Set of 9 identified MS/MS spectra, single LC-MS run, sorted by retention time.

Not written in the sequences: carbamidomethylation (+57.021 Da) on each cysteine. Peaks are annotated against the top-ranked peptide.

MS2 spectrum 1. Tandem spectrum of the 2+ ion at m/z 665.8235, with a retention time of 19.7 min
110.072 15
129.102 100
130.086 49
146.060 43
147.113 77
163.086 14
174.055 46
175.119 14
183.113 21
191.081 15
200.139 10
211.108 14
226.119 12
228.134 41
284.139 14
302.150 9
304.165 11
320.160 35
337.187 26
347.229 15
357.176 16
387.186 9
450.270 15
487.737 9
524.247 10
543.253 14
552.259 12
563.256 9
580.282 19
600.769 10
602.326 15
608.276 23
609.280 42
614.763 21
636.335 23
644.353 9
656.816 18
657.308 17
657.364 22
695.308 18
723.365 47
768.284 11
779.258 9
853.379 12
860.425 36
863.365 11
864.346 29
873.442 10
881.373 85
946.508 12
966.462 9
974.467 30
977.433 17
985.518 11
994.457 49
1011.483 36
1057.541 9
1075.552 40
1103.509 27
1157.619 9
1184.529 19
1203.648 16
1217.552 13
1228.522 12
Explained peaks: imm H (110.072); y1-H2O (129.102); y1-NH3 (130.086); y1 (147.113); a2 (200.139); b2-NH3 (211.108); b2 (228.134); internal LW[Trp->Kynurenin] (304.165); y2-NH3 (320.160); y2 (337.187); b3 (357.176); internal SGEL (387.186); y3 (450.270); y8^2 (487.737); y9-H2O^2 (543.253); y9^2 (552.259); a5 (580.282); y10-NH3^2 (600.769); b5 (608.276); y10^2 (609.280); y5 (636.335); precursor-H2O^2 (656.816); precursor-NH3^2 (657.308); b6 (695.308); y6 (723.365); a8 (853.379); y7 (860.425); b8-H2O (863.365); b8-NH3 (864.346); b8 (881.373); a9 (966.462); y8 (974.467); b9-NH3 (977.433); b9 (994.457); y9 (1103.509); b10 (1184.529); y10 (1217.552)
Sequences that fit:
#1 LNENHSGELW[Trp->Kynurenin]K, probability 90%
Elemental formula: C57H87N17O20
From protein: Scaffold protein ILK (ILK, Q13418)

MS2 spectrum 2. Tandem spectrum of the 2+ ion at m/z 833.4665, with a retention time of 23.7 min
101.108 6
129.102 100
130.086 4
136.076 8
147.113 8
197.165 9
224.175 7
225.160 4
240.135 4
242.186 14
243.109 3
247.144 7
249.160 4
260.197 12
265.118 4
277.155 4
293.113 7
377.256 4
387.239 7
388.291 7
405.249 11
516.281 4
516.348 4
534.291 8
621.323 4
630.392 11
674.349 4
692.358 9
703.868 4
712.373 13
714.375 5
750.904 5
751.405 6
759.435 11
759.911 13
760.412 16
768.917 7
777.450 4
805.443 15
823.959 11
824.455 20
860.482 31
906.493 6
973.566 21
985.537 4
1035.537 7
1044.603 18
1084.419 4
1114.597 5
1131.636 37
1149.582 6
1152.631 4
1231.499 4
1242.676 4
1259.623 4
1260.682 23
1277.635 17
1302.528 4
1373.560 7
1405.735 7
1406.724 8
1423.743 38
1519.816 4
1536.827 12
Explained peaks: a1 (101.108); y1-H2O (129.102); y1-NH3 (130.086); imm Y (136.076); y1 (147.113); b2-H2O (224.175); b2-NH3 (225.160); b2 (242.186); internal NQ (243.109); internal LY-CO (249.160); y2 (260.197); internal YE-CO (265.118); internal LY (277.155); internal YE (293.113); a3 (377.256); b3-H2O (387.239); y3 (388.291); b3 (405.249); b4-H2O (516.281); y4 (516.348); b4 (534.291); b5 (621.323); y5 (630.392); b6-H2O (674.349); b6 (692.358); y12-NH3^2 (703.868); y12^2 (712.373); b13-H2O^2 (750.904); b13-H2O^2 iso1 (751.405); y6 (759.435); b13^2 (759.911); b13^2 iso1 (760.412); y13^2 (768.917); a7 (777.450); b7 (805.443); precursor-H2O^2 (823.959); precursor-NH3^2 (824.455); y7 (860.482); b8 (906.493); y8 (973.566); b9 (1035.537); y9 (1044.603); y10 (1131.636); b10 (1149.582); y11-H2O (1242.676); b11-H2O (1259.623); y11 (1260.682); b11 (1277.635); b12 (1405.735); y12-NH3 (1406.724); y12 (1423.743); y13 (1536.827)
Sequences that fit:
#1 KLYESALTENQKLK via the M+1 peak, probability 99%
Elemental formula: C74H125N19O24
From protein: Protein phosphatase 1 regulatory subunit 12B (PPP1R12B, O60237)

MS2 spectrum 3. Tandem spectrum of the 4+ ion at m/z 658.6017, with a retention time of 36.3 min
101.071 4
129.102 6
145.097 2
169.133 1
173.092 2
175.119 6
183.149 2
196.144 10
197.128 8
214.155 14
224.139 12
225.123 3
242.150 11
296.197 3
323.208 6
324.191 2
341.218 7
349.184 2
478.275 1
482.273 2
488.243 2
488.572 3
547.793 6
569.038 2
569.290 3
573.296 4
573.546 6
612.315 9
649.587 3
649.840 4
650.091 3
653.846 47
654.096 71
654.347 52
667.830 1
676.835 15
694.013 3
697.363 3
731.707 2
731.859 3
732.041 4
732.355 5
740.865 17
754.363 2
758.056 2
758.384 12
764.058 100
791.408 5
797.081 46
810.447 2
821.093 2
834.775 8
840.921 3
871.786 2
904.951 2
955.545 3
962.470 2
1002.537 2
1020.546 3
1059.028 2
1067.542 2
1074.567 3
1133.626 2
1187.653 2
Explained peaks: a1 (101.071); internal VP-CO (169.133); y1 (175.119); internal VP (197.128); a2 (214.155); b2-H2O (224.139); b2-NH3 (225.123); b2 (242.150); b3-H2O (323.208); b3-NH3 (324.191); b3 (341.218); internal PIRD (482.273); y9^2 (547.793); y19^4 (573.296); y19^4 iso1 (573.546); y10^2 (612.315); precursor-H2O^4 (653.846); precursor-NH3^4 (654.096); precursor-NH3^4 iso1 (654.347); y11-H2O^2 (667.830); y11^2 (676.835); y17^3 (694.013); internal PIRDQS (697.363); y18^3 (731.707); y12-H2O^2 (731.859); y18^3 iso1 (732.041); y12-NH3^2 (732.355); y12^2 (740.865); y6 (754.363); y19^3 (764.058); y20^3 (797.081); y21^3 (834.775); y14^2 (840.921); y15^2 (904.951); y16^2 (962.470); b9-NH3 (1020.546); b10-NH3 (1133.626)
Sequences that fit:
#1 QLVPIRDQSLQEELARQHANER via the M+1 peak, probability 99%
Elemental formula: C110H184N38O37
From protein: Alpha-actinin-2 (ACTN2, P35609)

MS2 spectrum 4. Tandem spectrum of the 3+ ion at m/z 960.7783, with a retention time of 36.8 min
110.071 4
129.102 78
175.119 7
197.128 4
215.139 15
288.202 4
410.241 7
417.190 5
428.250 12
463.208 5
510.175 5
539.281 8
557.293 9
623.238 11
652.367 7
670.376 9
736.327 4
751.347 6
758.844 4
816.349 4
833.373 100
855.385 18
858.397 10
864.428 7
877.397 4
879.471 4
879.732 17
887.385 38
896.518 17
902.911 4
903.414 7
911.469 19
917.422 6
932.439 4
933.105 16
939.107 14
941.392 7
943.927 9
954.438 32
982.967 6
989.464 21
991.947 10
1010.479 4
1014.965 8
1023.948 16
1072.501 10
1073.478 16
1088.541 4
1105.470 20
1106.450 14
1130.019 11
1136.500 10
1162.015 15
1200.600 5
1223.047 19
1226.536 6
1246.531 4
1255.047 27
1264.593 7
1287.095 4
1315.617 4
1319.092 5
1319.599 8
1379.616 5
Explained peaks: imm H (110.071); y1 (175.119); internal VP (197.128); a2 (215.139); b4-H2O (410.241); y7^2 (417.190); b4 (428.250); y4 (463.208); internal PCHD (510.175); b5-H2O (539.281); b5 (557.293); y5 (623.238); b6-H2O (652.367); b6 (670.376); y6 (736.327); y13^2 (758.844); y7-NH3 (816.349); y7 (833.373); y15-CH4SO^2 (855.385); y22^3 (879.732); y15^2 (887.385); y23^3 (917.422); y8 (932.439); precursor-CH4SO^3 (939.107); y16^2 (943.927); precursor-H2O^3 (954.438); y9 (989.464); y17-CH4SO^2 (991.947); b17-H2O^2 (1014.965); y17^2 (1023.948); b18^2 (1072.501); y18-CH4SO^2 (1073.478); b9-H2O (1088.541); y18^2 (1105.470); y19-CH4SO^2 (1130.019); y10 (1136.500); y19^2 (1162.015); y11-CH4SO (1200.600); y21-CH4SO^2 (1223.047); y20^2 (1226.536); y21-NH3^2 (1246.531); y21^2 (1255.047); y11 (1264.593); y22-CH4SO^2 (1287.095); y12-CH4SO (1315.617); y22^2 (1319.092); y22^2 iso1 (1319.599); y12 (1379.616)
Sequences that fit:
#1 ELKGELYCLPCHDKM[Oxidation]GVPICGACR via the M+1 peak, probability 99%
Elemental formula: C120H195N35O37S5

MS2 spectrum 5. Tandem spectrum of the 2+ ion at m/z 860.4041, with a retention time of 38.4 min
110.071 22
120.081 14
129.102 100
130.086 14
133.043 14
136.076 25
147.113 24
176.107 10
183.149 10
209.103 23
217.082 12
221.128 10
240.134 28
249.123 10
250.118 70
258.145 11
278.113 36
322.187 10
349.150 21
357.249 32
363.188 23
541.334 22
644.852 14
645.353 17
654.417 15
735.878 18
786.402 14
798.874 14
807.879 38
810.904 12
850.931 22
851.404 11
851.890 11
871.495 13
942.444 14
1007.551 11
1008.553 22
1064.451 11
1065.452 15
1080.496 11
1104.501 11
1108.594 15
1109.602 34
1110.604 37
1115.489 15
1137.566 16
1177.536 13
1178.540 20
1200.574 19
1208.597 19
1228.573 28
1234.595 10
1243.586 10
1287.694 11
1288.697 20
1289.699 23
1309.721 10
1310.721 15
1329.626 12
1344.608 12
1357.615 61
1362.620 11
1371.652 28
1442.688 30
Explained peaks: imm Y (136.076); y2-H2O (217.082); a2 (250.118); b2 (278.113); b3 (349.150); y3 (363.188); b13-H2O^2 (798.874); b13^2 (807.879); precursor-NH3^2 (851.890); b9 (1115.489); a10 (1200.574); b10 (1228.573); y9 (1243.586); a11 (1329.626); b11 (1357.615); y11 (1371.652); y12 (1442.688)
Sequences that fit:
#1 NYAGAYREW[Trp->Kynurenin]LEKES, probability 85%
Elemental formula: C76H110N20O26
From protein: Thiosulfate:glutathione sulfurtransferase (TSTD1, Q8NFU3)

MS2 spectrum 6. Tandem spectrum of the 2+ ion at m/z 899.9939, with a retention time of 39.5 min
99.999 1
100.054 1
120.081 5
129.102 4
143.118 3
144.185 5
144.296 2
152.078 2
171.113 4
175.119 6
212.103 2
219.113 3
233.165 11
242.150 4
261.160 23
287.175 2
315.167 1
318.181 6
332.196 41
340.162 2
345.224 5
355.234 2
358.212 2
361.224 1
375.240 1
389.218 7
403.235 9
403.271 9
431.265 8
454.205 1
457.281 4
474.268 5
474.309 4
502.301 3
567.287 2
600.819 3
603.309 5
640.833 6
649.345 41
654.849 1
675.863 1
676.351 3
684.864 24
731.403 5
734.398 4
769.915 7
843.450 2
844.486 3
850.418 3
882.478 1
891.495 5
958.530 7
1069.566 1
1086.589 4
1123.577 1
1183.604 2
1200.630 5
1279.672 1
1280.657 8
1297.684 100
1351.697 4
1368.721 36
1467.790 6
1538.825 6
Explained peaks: imm F (120.081); internal AV-CO (143.118); internal AV (171.113); y1 (175.119); internal PN (212.103); internal FA (219.113); a2 (233.165); internal AVA (242.150); b2 (261.160); internal FAV (318.181); b3 (332.196); internal PNQ (340.162); y3 (345.224); internal FAVA (389.218); a4 (403.271); b4 (431.265); internal PNQN (454.205); y4 (474.268); a5 (474.309); b5 (502.301); internal PNQNL (567.287); y10^2 (600.819); y5 (603.309); y11-NH3^2 (640.833); y11^2 (649.345); b12-NH3^2 (654.849); y12-H2O^2 (675.863); y12-NH3^2 (676.351); y12^2 (684.864); y6 (731.403); y13^2 (734.398); y14^2 (769.915); y15^2 (843.450); y7 (844.486); y8 (958.530); y9-NH3 (1069.566); y9 (1086.589); y10-NH3 (1183.604); y10 (1200.630); y11-H2O (1279.672); y11-NH3 (1280.657); y11 (1297.684); y12-NH3 (1351.697); y12 (1368.721); y13 (1467.790); y14 (1538.825)
Sequences that fit:
#1 LFAVAPNQNLKEQ[Deamidated]GLR, probability 99%
Elemental formula: C80H131N23O24
From protein: Collagen alpha-2(VI) chain (COL6A2, P12110)

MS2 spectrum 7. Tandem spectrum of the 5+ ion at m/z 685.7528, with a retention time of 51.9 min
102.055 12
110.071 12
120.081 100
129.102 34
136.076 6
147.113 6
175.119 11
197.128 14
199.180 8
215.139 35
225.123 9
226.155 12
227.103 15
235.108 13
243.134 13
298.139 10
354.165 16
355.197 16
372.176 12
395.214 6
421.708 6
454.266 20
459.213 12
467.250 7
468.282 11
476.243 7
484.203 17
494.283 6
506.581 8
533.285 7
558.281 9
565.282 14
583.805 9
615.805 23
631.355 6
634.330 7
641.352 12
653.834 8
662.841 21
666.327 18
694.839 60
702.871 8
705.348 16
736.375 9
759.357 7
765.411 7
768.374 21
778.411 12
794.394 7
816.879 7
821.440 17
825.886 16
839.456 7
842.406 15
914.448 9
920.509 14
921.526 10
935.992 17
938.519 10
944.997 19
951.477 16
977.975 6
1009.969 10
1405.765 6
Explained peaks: a1 (102.055); imm H (110.071); imm F (120.081); y1 (175.119); internal VP (197.128); a2 (215.139); b2-H2O (225.123); internal PK (226.155); internal PE (227.103); b2 (243.134); internal PEA (298.139); b3-H2O (354.165); internal PKE (355.197); b3 (372.176); y3-CH4SO (395.214); y6^2 (421.708); internal PKEV (454.266); y3 (459.213); b4-H2O (467.250); internal ELPK (468.282); internal PEAAD (484.203); y4-CH4SO (494.283); y9-CH4SO^2 (533.285); y4 (558.281); y9^2 (565.282); y10-CH4SO^2 (583.805); y10^2 (615.805); y11-CH4SO^2 (634.330); y5-CH4SO (641.352); y12-CH4SO^2 (662.841); y11^2 (666.327); y12^2 (694.839); y5 (705.348); y13-CH4SO^2 (736.375); y13^2 (768.374); y6-CH4SO (778.411); y14-H2O^2 (816.879); b7-H2O (821.440); y14^2 (825.886); b7 (839.456); y6 (842.406); b8-H2O (920.509); b17-H2O^2 (935.992); b8 (938.519); b17^2 (944.997); y18-CH4SO^2 (977.975); y18^2 (1009.969)
Sequences that fit:
#1 EIELPKEVPEKLPEAADFGTTSSLHFVHM[Oxidation]R via the M+1 peak, probability 95%
Elemental formula: C153H239N39O48S
From protein: G-rich sequence factor 1 (GRSF1, Q12849)

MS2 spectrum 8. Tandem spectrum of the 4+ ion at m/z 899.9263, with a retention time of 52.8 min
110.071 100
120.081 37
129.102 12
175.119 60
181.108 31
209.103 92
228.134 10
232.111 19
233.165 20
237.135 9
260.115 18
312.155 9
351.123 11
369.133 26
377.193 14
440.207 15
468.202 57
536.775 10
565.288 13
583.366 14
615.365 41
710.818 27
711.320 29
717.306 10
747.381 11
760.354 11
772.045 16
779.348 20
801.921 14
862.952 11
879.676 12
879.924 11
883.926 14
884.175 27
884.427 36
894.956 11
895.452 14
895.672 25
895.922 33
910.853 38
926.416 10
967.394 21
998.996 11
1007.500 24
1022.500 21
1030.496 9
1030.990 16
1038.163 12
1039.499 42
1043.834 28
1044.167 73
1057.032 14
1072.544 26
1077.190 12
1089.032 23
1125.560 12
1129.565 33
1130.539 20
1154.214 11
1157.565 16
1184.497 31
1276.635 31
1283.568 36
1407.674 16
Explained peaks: imm H (110.071); imm F (120.081); y1 (175.119); a2 (181.108); b2 (209.103); internal VH (237.135); internal PVD (312.155); b3-H2O (351.123); b3 (369.133); a4 (440.207); b4 (468.202); y10-CH4SO^2 (583.366); y10^2 (615.365); b12^2 (710.818); b12^2 iso1 (711.320); internal PVDFEE (717.306); b13^2 (760.354); y20^3 (772.045); b7 (779.348); y13^2 (801.921); y15-CH4SO^2 (862.952); precursor-CH4SO^4 (883.926); precursor-CH4SO^4 iso1 (884.175); precursor-CH4SO^4 iso2 (884.427); y15^2 (894.956); y15^2 iso1 (895.452); precursor-NH3^4 (895.672); precursor-NH3^4 iso1 (895.922); b8 (926.416); y18-CH4SO^2 (1007.500); y18-H2O^2 (1030.496); y18-NH3^2 (1030.990); y18^2 (1039.499); y27^3 (1043.834); y27^3 iso1 (1044.167); y19-CH4SO^2 (1057.032); y19^2 (1089.032); y20-CH4SO^2 (1125.560); y20^2 (1157.565); b10 (1184.497); b11 (1283.568)
Sequences that fit:
#1 HACVPVDFEEVHVSSN[Deamidated]ADEEDIRNAIM[Oxidation]AIRR, probability 85%
Elemental formula: C150H238N46O53S2
From protein: Isocitrate dehydrogenase [NAD] subunit gamma, mitochondrial (IDH3G, P51553)

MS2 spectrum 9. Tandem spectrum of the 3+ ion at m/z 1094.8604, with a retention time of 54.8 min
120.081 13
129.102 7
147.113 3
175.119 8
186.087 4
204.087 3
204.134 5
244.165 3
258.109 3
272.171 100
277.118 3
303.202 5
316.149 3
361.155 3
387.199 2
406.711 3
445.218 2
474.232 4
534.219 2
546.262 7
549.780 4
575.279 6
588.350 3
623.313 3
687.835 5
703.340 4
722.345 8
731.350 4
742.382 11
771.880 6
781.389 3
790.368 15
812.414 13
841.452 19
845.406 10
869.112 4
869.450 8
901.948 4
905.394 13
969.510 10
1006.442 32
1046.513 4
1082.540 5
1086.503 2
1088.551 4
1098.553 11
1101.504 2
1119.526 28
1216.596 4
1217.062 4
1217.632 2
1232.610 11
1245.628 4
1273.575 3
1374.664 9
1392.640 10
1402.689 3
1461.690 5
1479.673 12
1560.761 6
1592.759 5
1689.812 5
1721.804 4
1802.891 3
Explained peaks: imm F (120.081); y1 (175.119); internal QE (258.109); y2 (272.171); internal EF (277.118); internal ESV (316.149); internal LSC (361.155); y3 (387.199); b4 (445.218); y4 (474.232); internal QEFE (534.219); b5 (546.262); b10^2 (549.780); y5 (575.279); b11^2 (623.313); b12^2 (687.835); y6 (703.340); b13-H2O^2 (722.345); b13^2 (731.350); b7 (742.382); b14-H2O^2 (771.880); y7 (790.368); b8 (841.452); b15^2 (845.406); b16^2 (901.948); y8 (905.394); b9 (969.510); y9 (1006.442); b10 (1098.553); y10 (1119.526); a11 (1217.632); y11 (1232.610); b11 (1245.628); b12 (1374.664); y12 (1392.640); b13 (1461.690); y13 (1479.673); b14 (1560.761); y14 (1592.759); b15 (1689.812); y15 (1721.804); b16 (1802.891)
Sequences that fit:
#1 SSNRTPVVQEFESVELSCIITDSQTSDPR via the M+1 peak, probability 99%
Elemental formula: C136H221N39O53S
From protein: Junctional adhesion molecule C (JAM3, Q9BX67)

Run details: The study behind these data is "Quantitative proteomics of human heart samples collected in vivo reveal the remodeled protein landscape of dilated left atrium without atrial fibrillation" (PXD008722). The sample comes from Homo sapiens. Sample conditions: material: right atrium biopsy; clinical group: mitral valve regurgitation; fraction: 1. Peptides were produced with trypsin as the protease. Recorded with HCD fragmentation (instrument: Q Exactive).